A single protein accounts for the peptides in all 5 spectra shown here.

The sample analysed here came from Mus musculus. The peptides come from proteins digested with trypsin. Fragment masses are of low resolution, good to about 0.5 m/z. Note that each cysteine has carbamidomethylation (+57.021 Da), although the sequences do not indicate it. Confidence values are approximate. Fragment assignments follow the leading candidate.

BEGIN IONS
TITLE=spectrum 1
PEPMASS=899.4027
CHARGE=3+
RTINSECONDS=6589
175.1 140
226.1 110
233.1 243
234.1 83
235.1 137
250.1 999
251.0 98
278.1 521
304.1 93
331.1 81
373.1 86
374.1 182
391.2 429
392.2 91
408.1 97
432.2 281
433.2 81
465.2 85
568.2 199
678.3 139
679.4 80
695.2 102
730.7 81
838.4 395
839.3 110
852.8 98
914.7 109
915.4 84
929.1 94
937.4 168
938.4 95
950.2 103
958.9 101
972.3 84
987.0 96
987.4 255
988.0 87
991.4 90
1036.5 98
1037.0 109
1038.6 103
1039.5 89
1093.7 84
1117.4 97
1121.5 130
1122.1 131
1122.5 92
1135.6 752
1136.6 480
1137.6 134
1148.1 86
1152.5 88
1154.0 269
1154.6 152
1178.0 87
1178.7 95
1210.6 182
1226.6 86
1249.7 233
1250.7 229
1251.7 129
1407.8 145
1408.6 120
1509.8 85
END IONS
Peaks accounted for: 175.1 (y1), 250.1 (a2), 278.1 (b2), 304.1 (y2), 373.1 (b3-H2O), 374.1 (b3-NH3), 391.2 (b3), 392.2 (b3 M+1), 432.2 (y3), 433.2 (y3 M+1), 678.3 (y5), 679.4 (y5 M+1), 838.4 (y6), 839.3 (y6 M+1), 914.7 (y15^2), 937.4 (y7), 938.4 (y7 M+1), 958.9 (y16^2), 987.4 (y17^2), 1036.5 (y18^2), 1038.6 (y8), 1135.6 (y9), 1136.6 (y9 M+1), 1154.0 (y20^2), 1249.7 (y10), 1250.7 (y10 M+1), 1407.8 (y12), 1408.6 (y12 M+1)
Proposed peptide: NYLSM(+15.99)VGSCCTSANPTVCFVKER (99%)

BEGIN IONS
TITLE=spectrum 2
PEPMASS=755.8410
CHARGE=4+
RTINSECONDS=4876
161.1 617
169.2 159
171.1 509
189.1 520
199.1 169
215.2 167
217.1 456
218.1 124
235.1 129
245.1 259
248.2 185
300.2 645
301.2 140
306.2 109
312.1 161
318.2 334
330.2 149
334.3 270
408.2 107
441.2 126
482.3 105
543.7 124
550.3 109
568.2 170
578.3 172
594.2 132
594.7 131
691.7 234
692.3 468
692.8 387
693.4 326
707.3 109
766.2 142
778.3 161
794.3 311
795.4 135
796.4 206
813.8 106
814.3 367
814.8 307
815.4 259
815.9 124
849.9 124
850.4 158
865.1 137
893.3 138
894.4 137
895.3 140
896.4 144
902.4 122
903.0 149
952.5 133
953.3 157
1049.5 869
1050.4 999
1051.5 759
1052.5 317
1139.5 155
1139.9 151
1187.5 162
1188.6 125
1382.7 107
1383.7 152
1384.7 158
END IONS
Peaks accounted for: 161.1 (a2), 171.1 (b2-H2O), 189.1 (b2), 248.2 (y2), 300.2 (b3-H2O), 318.2 (b3), 408.2 (y3), 568.2 (y4), 794.3 (y6), 795.4 (y6 M+1), 814.3 (y14^2), 849.9 (y15^2), 895.3 (y7), 952.5 (y8), 1049.5 (y9), 1382.7 (y12)
Proposed peptide: TSELSVKSCESDAPFPVHPGTPECCTK (99%)

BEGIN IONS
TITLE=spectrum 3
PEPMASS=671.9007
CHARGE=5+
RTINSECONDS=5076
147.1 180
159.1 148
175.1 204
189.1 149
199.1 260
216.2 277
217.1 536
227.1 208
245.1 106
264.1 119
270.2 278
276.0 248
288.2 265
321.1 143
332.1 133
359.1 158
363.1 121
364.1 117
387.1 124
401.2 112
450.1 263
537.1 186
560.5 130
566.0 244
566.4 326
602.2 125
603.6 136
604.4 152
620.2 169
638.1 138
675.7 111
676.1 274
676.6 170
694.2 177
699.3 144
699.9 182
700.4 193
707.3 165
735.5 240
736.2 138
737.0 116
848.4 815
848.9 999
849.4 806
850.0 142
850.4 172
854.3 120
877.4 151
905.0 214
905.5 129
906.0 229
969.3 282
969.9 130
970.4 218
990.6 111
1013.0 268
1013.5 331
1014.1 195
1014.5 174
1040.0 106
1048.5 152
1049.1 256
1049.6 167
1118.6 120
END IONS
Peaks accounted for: 147.1 (y1), 321.1 (b2), 450.1 (b3), 537.1 (b4), 566.4 (y14^3), 620.2 (b5-H2O), 638.1 (b5), 700.4 (y6-NH3), 707.3 (b6-H2O), 735.5 (y12^2), 848.9 (y14^2), 854.3 (b7), 877.4 (y7), 905.0 (y15^2), 969.3 (b8), 969.9 (y16^2 or y25^3), 990.6 (y8), 1013.5 (y17^2), 1049.1 (y18^2), 1118.6 (y9)
Proposed peptide: CCESTSEDCMASELPEHTIKICQNLSKK (99%)

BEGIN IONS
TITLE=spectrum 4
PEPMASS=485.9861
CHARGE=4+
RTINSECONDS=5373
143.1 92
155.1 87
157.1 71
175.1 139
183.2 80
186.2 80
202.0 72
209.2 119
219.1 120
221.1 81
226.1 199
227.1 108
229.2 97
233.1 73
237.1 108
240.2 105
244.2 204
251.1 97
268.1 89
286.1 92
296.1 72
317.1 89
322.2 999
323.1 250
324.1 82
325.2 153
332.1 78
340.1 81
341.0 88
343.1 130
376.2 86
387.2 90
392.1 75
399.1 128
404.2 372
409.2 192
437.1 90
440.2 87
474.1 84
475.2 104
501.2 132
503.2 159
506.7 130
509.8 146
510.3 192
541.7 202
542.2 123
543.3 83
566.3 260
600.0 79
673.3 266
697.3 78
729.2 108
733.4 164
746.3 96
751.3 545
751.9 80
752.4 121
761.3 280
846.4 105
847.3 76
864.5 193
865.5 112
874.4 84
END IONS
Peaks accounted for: 157.1 (y1-H2O), 175.1 (y1), 219.1 (y3^2), 226.1 (b2-H2O), 244.2 (b2), 322.2 (y2), 325.2 (b3-H2O), 343.1 (b3), 376.2 (y6^2), 437.1 (y3), 475.2 (a4), 503.2 (b4), 541.7 (y9^2), 566.3 (y4), 733.4 (y6-H2O), 746.3 (b6), 751.3 (y6), 864.5 (y7), 865.5 (y7 M+1)
Proposed peptide: DKVCNELAM(+15.99)LGKEDFR (99%)

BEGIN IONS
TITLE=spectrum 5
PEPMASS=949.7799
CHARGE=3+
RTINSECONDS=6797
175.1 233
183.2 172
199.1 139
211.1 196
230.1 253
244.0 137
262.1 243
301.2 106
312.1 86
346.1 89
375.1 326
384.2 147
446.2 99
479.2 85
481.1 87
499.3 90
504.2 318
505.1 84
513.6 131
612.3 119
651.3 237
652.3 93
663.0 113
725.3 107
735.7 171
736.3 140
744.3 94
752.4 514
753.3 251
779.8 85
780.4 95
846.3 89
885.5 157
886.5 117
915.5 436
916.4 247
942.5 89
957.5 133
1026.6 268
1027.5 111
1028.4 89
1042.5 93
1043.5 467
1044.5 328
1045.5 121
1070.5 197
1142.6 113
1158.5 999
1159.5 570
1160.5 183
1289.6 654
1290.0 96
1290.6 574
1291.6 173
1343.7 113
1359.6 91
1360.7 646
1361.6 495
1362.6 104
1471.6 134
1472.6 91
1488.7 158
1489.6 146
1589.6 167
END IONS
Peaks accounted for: 175.1 (y1), 183.2 (a2), 211.1 (b2), 262.1 (y2), 312.1 (b3), 375.1 (y3), 479.2 (b5-H2O), 504.2 (y4), 505.1 (y4 M+1), 612.3 (b6), 651.3 (y5), 652.3 (y5 M+1), 725.3 (b7), 752.4 (y6), 753.3 (y6 M+1), 780.4 (b15^2), 846.3 (y14^2 or y22^3), 885.5 (b8), 915.5 (y7), 916.4 (y7 M+1), 942.5 (b9), 1026.6 (y8-NH3), 1027.5 (y8-NH3 M+1), 1043.5 (y8), 1044.5 (y8 M+1), 1070.5 (b10), 1158.5 (y9), 1159.5 (y9 M+1), 1289.6 (y10), 1343.7 (y11-NH3), 1359.6 (b13), 1360.7 (y11), 1361.6 (y11 M+1), 1471.6 (y12-NH3), 1472.6 (y12-NH3 M+1), 1488.7 (y12), 1489.6 (y12 M+1), 1589.6 (y13)
Proposed peptide: LPTGKDLCGQSTTQAMDQYTFELSR (99%)

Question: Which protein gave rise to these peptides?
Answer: Vitamin D-binding protein (Gc, P21614).

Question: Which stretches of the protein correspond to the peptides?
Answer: DKVCNELAMLGKEDFR (26-41), TSELSVKSCESDAPFPVHPGTPECCTK (88-114), NYLSMVGSCCTSANPTVCFVKER (181-203), CCESTSEDCMASELPEHTIKICQNLSKK (265-292), LPTGKDLCGQSTTQAMDQYTFELSR (328-352).

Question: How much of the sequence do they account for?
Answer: The peptides cover 119 of the 476 residues, i.e. 25%.